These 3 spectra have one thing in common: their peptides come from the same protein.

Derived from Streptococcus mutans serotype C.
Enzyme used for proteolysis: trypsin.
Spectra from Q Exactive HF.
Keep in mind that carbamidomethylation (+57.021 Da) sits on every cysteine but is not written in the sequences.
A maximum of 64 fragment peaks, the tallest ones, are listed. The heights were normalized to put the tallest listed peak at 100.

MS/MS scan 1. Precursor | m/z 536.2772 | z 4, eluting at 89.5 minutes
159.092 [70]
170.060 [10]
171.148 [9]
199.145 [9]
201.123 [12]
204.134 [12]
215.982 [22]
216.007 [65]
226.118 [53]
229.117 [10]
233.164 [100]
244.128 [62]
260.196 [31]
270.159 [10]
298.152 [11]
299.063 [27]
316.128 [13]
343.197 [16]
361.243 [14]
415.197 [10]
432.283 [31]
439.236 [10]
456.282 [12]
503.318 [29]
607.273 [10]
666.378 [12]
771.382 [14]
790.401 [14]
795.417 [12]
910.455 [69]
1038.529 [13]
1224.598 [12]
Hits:
* FLDKVWEWKDEYAATIK, confident
Peak assignments:
- 159.092: imm W
- 201.123: internal-LD-CO
- 229.117: internal-LD
- 233.164: a2
- 244.128: b4-NH3 2+
- 260.196: y2
- 316.128: internal-WE
- 343.197: internal-DKV
- 361.243: y3
- 415.197: internal-VWE
- 432.283: y4
- 456.282: internal-LDKV
- 503.318: y5
- 666.378: y6
- 795.417: y7
- 910.455: y8
- 1038.529: y9

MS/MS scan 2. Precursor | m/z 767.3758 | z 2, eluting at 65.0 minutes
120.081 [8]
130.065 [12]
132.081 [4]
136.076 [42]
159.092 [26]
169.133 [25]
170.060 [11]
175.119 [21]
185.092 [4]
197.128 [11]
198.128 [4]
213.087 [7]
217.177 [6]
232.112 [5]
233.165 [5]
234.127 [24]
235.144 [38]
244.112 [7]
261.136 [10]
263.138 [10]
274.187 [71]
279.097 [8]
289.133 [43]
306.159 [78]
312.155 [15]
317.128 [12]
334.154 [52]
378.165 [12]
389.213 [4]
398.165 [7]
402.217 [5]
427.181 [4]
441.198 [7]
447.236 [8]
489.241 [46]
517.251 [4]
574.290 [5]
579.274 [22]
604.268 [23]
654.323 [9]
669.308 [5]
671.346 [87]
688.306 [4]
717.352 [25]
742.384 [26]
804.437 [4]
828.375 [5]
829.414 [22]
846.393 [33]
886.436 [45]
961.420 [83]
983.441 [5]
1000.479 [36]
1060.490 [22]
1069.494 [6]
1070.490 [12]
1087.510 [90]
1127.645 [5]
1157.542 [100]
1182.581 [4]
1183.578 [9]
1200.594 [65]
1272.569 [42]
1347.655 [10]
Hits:
* WFLSNGSAPGQDVR, confident
Peak assignments:
- 120.081: imm F
- 159.092: imm W
- 175.119: y1
- 274.187: y2
- 306.159: a2
- 334.154: b2
- 389.213: y3
- 398.165: internal-PGQD
- 447.236: b3
- 574.290: y5
- 654.323: y6-NH3
- 671.346: y6
- 688.306: b6-NH3
- 742.384: y7
- 829.414: y8
- 886.436: y9
- 1000.479: y10
- 1069.494: y11-H2O
- 1070.490: y11-NH3
- 1087.510: y11
- 1182.581: y12-H2O
- 1183.578: y12-NH3
- 1200.594: y12
- 1347.655: y13
Probable second peptide in the scan: VYDPVDELDGQER, 2+, precursor 767.85. Ions: b2 263.138, b3 378.165, y4 489.241, y5 604.268, y6 717.352, y7 846.393, y8 961.420, y9 1060.490, y10 1157.542, y11 1272.569

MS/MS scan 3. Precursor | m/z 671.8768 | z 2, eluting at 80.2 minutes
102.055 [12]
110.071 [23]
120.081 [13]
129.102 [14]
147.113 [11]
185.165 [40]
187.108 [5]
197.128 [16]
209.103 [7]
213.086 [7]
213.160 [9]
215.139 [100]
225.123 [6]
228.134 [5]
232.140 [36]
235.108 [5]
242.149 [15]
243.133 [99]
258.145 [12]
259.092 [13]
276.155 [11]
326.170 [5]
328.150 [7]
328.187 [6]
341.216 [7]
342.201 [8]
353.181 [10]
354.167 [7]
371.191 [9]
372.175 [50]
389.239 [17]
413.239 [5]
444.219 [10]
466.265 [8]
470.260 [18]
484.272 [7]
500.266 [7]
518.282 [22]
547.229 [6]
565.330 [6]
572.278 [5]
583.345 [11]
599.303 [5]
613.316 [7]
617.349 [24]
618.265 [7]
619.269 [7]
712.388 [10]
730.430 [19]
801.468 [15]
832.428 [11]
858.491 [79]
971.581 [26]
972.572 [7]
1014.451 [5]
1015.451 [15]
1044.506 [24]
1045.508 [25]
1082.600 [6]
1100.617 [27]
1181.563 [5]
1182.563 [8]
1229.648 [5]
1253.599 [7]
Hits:
* LEEIGALVEIEK, confident
Peak assignments:
- 102.055: imm E
- 129.102: y1-H2O
- 147.113: y1
- 185.165: internal-LV-CO
- 213.160: internal-LV
- 215.139: a2
- 225.123: b2-H2O
- 242.149: internal-IGA
- 243.133: b2
- 258.145: y2-H2O
- 259.092: internal-EE
- 276.155: y2
- 341.216: internal-GALV
- 342.201: internal-LVE
- 354.167: b3-H2O
- 371.191: internal-EIGA
- 372.175: b3
- 389.239: y3
- 413.239: internal-ALVE
- 500.266: y4-H2O
- 518.282: y4
- 613.316: b6
- 617.349: y5
- 730.430: y6
- 801.468: y7
- 858.491: y8
- 971.581: y9
- 1082.600: y10-H2O
- 1100.617: y10
- 1229.648: y11

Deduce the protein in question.
Valine--tRNA ligase (valS, Q8DSL1).

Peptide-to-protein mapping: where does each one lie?
FLDKVWEWKDEYAATIK (113-129), LEEIGALVEIEK (327-338), WFLSNGSAPGQDVR (545-558).

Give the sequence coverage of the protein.
43 out of 883 residues (5%).